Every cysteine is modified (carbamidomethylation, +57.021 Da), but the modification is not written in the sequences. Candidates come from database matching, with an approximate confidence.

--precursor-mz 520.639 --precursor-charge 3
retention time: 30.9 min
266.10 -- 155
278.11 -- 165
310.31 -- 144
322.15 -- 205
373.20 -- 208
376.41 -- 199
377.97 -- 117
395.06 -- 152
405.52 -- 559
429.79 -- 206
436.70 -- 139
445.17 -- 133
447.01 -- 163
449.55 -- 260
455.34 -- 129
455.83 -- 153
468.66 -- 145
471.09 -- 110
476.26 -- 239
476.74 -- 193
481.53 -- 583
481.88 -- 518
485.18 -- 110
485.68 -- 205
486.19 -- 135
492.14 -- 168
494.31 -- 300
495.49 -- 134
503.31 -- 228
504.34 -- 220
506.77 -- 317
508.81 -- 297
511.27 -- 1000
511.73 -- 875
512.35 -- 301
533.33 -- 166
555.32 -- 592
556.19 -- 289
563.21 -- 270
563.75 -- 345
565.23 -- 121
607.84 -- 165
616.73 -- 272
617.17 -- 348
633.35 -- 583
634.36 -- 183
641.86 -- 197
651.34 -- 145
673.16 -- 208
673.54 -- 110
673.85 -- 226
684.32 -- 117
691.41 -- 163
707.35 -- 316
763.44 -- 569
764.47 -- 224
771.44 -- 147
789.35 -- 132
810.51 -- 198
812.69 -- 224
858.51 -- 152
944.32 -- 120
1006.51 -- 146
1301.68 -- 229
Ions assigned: y5 (555.32); b6 (633.35); b14^2+ (707.35); b10-H2O^2+ (494.31); y5 M+1 (556.19); b10^2+ (503.31); b9-H2O^2+ (429.79); b6 M+1 (634.36); b9-H2O (858.51); y7 (771.44); b13^2+ (651.34); b3 (310.31); b8 (789.35); y6 (684.32)
Peptide call: VPIPPEVGSEPVVIK
Match confidence: 90%
Chemical formula: C73H122N16O21; Monoisotopic mass: 1558.8970 Da; Bonds covered: 7 of 14; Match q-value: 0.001; Protein: PRIT domain-containing protein (A0AAU7BBB6); Precursor neutral mass: 1558.895 Da; Residues whose order the peaks leave open: V1-I3, P4-E6, V7-G8, P11-V13

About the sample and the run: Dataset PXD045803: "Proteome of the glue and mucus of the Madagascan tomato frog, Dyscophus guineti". The sample was taken from Dyscophus guineti. The study asks which proteins give the defensive skin glue of the tomato frog Dyscophus guineti its adhesive properties. Glue (dorsal skin adhesive secretion) and mucus (limb skin secretion) from three adult frogs were compared by label-free shotgun proteomics, searched against a dorsal skin transcriptome. Recorded for this sample: time: adult. Cleaved with trypsin. Tandem mass spectra were obtained on Q Exactive. Low-resolution MS/MS; allow 0.5 m/z on fragment masses.